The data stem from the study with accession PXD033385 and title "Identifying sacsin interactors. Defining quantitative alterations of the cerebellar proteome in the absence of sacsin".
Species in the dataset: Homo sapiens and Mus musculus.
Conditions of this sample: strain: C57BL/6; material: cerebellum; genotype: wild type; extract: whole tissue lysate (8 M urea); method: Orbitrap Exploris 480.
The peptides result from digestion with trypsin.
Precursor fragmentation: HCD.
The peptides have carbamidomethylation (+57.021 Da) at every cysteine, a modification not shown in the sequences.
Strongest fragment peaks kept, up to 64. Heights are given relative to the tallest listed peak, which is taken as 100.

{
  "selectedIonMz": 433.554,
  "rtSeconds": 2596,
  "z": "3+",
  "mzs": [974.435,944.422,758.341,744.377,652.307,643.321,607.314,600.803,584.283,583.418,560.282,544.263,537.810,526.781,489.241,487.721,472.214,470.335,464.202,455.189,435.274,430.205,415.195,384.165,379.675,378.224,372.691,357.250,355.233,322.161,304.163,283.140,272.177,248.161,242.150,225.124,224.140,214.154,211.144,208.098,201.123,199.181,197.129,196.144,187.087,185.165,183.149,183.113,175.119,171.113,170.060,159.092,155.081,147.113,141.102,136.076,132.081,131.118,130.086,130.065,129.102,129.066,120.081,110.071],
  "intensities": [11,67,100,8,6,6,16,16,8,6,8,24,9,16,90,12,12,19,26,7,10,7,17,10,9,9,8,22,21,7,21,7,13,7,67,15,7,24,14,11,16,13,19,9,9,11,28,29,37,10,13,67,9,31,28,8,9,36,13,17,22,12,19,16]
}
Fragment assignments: 175.119 y1 +R | 304.163 y2 +E | 489.241 y4 +GQ | 560.282 y5 +A | 643.321 y6 +T(-18.01) | 322.161 y6²⁺ | 758.341 y7 +D | 379.675 y7²⁺ | 944.422 y8 +W | 242.150 b2 +LQ | 355.233 b3 +I | 415.195 y3-NH3 | 208.098 y3-NH3²⁺ | 472.214 y4-NH3 | 464.202 y8-NH3²⁺ | 584.283 y10-H2O²⁺ | 224.140 b2-H2O | 225.124 b2-NH3 | 214.154 a2 | 129.066 AG internal | 155.081 T(-18.01)A internal | 159.092 W immonium
Interpretation: LQIWDT(-18.01)AGQER
Est. probability: 0.70
Also possible: LQLWDT(-18.01)AGQER, 0.15; another sequence or form, 0.15
I/L variants: identical fragment masses.
Measured neutral mass: 1297.640 Da